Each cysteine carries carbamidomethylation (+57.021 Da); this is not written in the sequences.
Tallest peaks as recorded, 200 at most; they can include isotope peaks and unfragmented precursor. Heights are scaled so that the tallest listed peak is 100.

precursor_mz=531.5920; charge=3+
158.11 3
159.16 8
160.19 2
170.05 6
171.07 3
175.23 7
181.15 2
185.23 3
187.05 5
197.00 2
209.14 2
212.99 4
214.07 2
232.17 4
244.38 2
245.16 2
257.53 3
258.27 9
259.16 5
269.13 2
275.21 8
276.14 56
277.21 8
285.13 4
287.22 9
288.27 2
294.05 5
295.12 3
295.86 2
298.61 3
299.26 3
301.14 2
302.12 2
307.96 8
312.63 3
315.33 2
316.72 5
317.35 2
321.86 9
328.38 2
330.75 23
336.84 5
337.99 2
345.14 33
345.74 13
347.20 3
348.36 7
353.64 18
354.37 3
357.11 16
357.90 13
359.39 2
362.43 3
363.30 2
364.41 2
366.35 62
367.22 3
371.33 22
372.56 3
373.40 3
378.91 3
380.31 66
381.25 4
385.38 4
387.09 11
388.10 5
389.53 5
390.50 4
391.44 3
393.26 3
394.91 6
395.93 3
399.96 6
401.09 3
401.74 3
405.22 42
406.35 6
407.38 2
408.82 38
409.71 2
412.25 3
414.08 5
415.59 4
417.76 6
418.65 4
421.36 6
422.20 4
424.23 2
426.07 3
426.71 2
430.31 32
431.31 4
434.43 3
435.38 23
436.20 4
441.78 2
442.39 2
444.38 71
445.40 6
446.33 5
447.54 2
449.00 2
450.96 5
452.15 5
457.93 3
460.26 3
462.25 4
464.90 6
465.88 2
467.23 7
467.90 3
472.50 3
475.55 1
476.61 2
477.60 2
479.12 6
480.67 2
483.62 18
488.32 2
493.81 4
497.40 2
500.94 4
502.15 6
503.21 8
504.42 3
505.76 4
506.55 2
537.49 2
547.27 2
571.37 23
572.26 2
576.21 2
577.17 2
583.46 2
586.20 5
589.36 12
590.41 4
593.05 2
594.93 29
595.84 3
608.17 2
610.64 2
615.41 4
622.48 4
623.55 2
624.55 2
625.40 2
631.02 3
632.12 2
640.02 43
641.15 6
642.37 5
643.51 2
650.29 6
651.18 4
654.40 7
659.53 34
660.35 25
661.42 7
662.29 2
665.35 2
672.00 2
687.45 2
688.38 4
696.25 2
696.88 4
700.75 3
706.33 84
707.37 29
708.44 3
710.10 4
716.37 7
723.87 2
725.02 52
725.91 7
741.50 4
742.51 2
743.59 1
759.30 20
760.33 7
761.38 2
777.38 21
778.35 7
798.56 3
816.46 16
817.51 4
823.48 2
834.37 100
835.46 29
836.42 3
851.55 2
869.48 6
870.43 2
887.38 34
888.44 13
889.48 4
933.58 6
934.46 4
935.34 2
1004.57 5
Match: GSGLHHAVGAWDETR, 99%
Mods: none
Molecular formula: C68H101N23O22
Precursor error: +3.1 ppm
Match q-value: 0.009
From protein: Lipoprotein (MXAN_2710, Q1D8U6)
Termini: one end was not made by the enzyme
Peaks accounted for:
immonium W: 159.16
y2: 276.14
a4: 287.22
b7-18^2+: 321.86
b7^2+: 330.75
y5^2+: 353.64
b8-18^2+: 371.33
b8^2+: 380.31
y3: 405.22
y3 M+1: 406.35
b9^2+: 408.82
b10-18^2+: 435.38
b10^2+: 444.38
y13^3+: 483.62
y10^2+ or b6-18: 571.37
b6: 589.36
b6 M+1: 590.41
b12^2+: 594.93
y11^2+: 640.02
b13^2+: 659.53
y5: 706.33
y5 M+1: 707.37
y13^2+: 725.02
b8 or y6-18: 759.30
y6: 777.38
y6 M+1: 778.35
b9: 816.46
b9 M+1: 817.51
y7: 834.37
y7 M+1: 835.46
b10: 887.38
b10 M+1: 888.44
y9: 1004.57

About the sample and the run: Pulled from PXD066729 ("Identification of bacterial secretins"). The sample: material: cell envelope. The protease used was trypsin. Acquired on LTQ Orbitrap Elite with CID. Fragment tolerance: 0.5 m/z.